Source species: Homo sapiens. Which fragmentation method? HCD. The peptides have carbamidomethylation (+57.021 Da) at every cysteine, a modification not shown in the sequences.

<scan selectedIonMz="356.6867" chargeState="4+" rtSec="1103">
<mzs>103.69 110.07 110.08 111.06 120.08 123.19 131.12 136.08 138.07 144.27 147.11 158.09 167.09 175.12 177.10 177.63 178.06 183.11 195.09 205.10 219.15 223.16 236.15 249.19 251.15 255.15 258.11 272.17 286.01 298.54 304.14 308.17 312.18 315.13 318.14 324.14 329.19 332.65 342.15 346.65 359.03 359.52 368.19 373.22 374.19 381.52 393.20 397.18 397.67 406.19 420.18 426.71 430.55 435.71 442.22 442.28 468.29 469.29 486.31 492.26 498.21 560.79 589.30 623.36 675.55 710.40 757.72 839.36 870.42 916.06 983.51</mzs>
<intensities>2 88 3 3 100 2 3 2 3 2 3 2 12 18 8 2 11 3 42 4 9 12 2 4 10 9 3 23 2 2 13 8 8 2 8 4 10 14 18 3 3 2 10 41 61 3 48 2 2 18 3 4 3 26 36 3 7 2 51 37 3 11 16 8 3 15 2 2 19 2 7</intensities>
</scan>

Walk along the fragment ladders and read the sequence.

Since the precursor at m/z 356.6867 has charge 4+, its neutral mass is 1422.718 Da.

y series, C-terminal residue first, counted from water plus a proton (19.018):
y1 175.12: +156.10 = R
y2 272.17: +97.05 = P
y3 373.22: +101.05 = T
y4 486.31: +113.09 = L/I
y5 623.36: +137.05 = H
y6 710.40: +87.04 = S
y7 870.42: +160.02 = C(+57.02)
y8 983.51: +113.09 = L/I
Taking the last y ion from MH+ leaves 440.21 = an open gap

From these steps alone: <gap 440.21>LCSHLTPR. Any L could be I.

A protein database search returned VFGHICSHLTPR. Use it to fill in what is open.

VFGH accounts for the 440.21 gap (calc. 440.217).
Peptide mass: 1422.719 Da (calculated).

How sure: 0.99
Annotation: Imm-H at 110.07 | Imm-F at 120.08 | y(1)-NH3 at 158.09 | GH-CO internal at 167.09 | y(1) at 175.12 | FG-CO internal at 177.10 | GH internal at 195.09 | FG internal at 205.10 | a(2) at 219.15 | HI-CO internal at 223.16 | HI internal at 251.15 | y(2)-NH3 at 255.15 | y(2) at 272.17 | GHI internal at 308.17 | y(5)^2 at 312.18 | FGH internal at 342.15 | y(3) at 373.22 | y(9)^3 at 374.19 | y(10)^3 at 393.20 | y(7)-H2O^2 at 426.71 | y(7)^2 at 435.71 | y(11)^3 at 442.22 | y(4)-H2O at 468.29 | y(4) at 486.31 | y(8)^2 at 492.26 | HICS internal at 498.21 | y(9)^2 at 560.79 | y(10)^2 at 589.30 | y(5) at 623.36 | y(6) at 710.40 | y(7) at 870.42 | y(8) at 983.51